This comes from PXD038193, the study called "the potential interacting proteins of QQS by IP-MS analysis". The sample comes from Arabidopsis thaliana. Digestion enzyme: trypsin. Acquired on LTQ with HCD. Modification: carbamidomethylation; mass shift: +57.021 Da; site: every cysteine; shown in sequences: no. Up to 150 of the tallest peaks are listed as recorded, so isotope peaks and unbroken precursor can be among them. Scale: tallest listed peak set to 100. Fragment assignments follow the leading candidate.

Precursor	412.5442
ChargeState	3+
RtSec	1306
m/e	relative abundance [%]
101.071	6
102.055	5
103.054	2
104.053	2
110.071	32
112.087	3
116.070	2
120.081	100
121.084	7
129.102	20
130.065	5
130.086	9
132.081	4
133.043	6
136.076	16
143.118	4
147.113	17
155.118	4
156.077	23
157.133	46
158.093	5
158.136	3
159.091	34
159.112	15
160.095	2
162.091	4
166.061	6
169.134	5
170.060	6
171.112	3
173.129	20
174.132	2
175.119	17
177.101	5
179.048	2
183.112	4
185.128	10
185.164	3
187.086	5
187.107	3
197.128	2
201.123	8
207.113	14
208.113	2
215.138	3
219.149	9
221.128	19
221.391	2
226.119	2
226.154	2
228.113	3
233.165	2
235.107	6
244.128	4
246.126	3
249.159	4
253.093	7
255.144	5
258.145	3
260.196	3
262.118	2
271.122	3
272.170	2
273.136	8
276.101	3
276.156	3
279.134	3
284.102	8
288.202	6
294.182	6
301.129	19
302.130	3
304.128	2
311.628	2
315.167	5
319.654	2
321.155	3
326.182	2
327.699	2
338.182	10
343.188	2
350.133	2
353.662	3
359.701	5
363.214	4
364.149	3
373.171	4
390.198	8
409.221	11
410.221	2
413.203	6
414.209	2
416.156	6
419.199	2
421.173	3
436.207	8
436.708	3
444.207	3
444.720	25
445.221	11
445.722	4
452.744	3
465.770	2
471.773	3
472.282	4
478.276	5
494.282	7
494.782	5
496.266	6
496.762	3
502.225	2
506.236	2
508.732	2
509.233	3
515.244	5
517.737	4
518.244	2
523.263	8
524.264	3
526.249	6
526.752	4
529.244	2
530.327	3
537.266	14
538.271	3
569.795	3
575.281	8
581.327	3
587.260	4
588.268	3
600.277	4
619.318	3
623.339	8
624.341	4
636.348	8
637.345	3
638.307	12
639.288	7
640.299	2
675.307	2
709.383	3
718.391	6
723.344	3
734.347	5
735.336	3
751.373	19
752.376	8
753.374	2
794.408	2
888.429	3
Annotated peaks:
110.071,Imm-H
112.087,Imm-R-NH3
136.076,Imm-Y
157.133,a_2
158.093,y_1-NH3
158.136,a_2 M+1
175.119,y_1
185.128,b_2
321.155,y_2-NH3
338.182,y_2
409.221,y_3
410.221,y_3 M+1
416.156,internal YHD
436.207,y_7-NH3²⁺
436.708,y_7-NH3²⁺ M+1
444.720,y_7²⁺
445.221,y_7²⁺ M+1
445.722,y_7²⁺ M+2
506.236,y_4-NH3
517.737,y_8-NH3²⁺
523.263,y_4
524.264,y_4 M+1
526.249,y_8²⁺
526.752,y_8²⁺ M+1
529.244,internal LYHD
600.277,b_5
619.318,y_5-NH3
636.348,y_5
734.347,y_6-NH3
751.373,y_6
752.376,y_6 M+1
753.374,y_6 M+2
888.429,y_7
Suggested sequence: ALYHDLNAYR (prob. 0.99)
Modified residues: none
Calculated mass: 1234.6095 Da
Error: +1.1 ppm
Share of listed intensity explained: 29%
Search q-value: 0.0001
Residues the ladder does not order: A1-L2
Probable second peptide in the scan: KDAEAWFNEK, charge 3, m/z 413.20; its peaks: y_1 147.113, b_2 244.128, y_2 276.156, b_3 315.167, y_3 390.198, b_4 444.207, b_5 515.244, y_4 537.266, y_5 723.344